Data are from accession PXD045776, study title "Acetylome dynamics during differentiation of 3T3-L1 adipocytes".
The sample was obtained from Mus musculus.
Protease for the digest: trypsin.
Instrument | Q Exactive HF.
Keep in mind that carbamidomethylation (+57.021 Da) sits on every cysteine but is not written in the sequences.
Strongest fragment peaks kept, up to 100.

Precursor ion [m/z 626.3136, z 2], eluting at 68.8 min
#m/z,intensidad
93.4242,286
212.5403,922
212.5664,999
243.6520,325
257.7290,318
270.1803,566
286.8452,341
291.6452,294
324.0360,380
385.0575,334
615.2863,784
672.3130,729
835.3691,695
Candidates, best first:
1. GVLFYGPPGCGK, 90%
Precursor error: +0.7 ppm | Intensity explained: 40% | Bonds covered: 4 of 11 | Protein: Transitional endoplasmic reticulum ATPase (Vcp, Q01853) | Neutral mass: 1250.613 Da | Order not shown by the fragments: G1-L3, P7-K12
Fragment ions:
- 270.18: b3
- 615.29: y6
- 672.31: y7
- 835.37: y8